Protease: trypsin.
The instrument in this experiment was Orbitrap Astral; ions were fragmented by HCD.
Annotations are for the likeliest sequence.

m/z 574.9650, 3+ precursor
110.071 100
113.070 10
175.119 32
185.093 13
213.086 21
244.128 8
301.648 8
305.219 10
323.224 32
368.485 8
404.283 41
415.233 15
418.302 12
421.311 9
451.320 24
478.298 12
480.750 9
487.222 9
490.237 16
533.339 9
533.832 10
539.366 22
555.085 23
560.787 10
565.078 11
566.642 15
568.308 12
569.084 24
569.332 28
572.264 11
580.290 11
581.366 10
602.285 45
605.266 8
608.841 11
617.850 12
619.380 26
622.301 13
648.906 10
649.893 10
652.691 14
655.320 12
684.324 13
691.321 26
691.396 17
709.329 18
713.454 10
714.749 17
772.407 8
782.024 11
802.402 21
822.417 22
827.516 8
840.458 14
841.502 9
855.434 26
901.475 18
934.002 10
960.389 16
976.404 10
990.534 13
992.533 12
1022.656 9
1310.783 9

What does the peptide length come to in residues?
Residue count: 13.

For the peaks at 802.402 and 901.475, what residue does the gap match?
Spacing 99.073 -> valine (V), residue mass 99.068.

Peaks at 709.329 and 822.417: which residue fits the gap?
Difference 113.088, in line with leucine or isoleucine (L/I) (residue mass 113.084).

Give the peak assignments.
mz,ion
175.119,y1 +R
602.285,y5
301.648,y5^2+
802.402,y7 +SL
901.475,y8 +V
622.301,b3 +(tmtpro)-N(deam)SD
709.329,b4 +S
822.417,b5 +I
487.222,y4-H2O
605.266,b3-NH3
691.321,b4-H2O

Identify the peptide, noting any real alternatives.
(tmtpro)-N(deam)SDSIVSLPQSDR
Match probability: 0.95

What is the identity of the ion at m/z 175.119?
Peak m/z 175.119 -> y1: the last residue (R), charge 1+.

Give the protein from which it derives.
CLIP-associating protein 1 (CLASP1, Q7Z460), residues 542 to 554.

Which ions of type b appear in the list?
b3, b4 and b5.

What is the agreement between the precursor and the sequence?
Taking 574.9658 as the calculated m/z, the error equals -1.4 ppm.